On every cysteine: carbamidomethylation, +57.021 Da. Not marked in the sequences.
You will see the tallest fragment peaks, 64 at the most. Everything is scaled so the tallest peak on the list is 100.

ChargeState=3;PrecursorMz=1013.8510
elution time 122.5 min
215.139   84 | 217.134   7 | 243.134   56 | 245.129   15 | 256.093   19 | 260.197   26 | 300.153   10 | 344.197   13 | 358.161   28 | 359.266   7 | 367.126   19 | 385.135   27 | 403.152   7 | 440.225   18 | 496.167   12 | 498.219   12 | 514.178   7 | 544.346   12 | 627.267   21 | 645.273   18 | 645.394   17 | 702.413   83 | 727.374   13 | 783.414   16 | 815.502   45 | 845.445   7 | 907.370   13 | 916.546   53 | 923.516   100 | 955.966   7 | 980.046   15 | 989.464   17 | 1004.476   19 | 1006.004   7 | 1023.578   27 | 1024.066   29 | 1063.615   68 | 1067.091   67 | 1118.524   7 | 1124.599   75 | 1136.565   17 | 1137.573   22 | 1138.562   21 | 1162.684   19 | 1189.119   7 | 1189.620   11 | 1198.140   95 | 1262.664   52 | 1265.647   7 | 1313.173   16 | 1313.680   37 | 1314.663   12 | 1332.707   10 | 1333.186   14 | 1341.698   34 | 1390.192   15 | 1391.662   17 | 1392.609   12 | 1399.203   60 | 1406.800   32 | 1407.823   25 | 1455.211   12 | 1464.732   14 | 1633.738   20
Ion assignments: 215.139 (a2), 217.134 (int(PF-CO)), 243.134 (b2), 245.129 (int(PF)), 260.197 (y2), 344.197 (int(PFV)), 358.161 (b3), 359.266 (y3), 440.225 (int(PRGE)), 498.219 (b5-H2O), 544.346 (y5), 627.267 (b6-H2O), 645.273 (b6), 645.394 (y6), 702.413 (y7), 815.502 (y8), 907.370 (b8), 916.546 (y9), 923.516 (y17^2), 1023.578 (y19^2), 1063.615 (y10), 1067.091 (y20^2), 1124.599 (y21^2), 1162.684 (y11), 1189.119 (y22-H2O^2), 1189.620 (y22-NH3^2), 1198.140 (y22^2), 1262.664 (y23^2), 1313.173 (y24^2), 1313.680 (y24^2 13C), 1333.186 (y25-NH3^2), 1341.698 (y25^2), 1390.192 (y26-H2O^2), 1399.203 (y26^2), 1406.800 (y13), 1455.211 (y27-NH3^2), 1633.738 (b15)
Sequences that fit: {"LEDGTEFDSSIPRGEPFVFTLGTGQVIK": "99%"}
Molecular formula: C137H211N33O45; Matched intensity: 77%; Bond coverage: 19 of 27; Protein match: peptidylprolyl isomerase (NEMVEDRAFT_v1g28706, A7S7R3); Residues: 49-76; Protein's organism: Nematostella vectensis; Precursor neutral mass: 3038.531 Da; Order not shown by the fragments: L1-E2, S10-I11, P12-E15, P16-F17, G24-Q25, I27-K28

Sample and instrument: Organism: Nematostella vectensis. Enzyme: trypsin. Spectra were acquired by HCD fragmentation; the instrument was Q Exactive.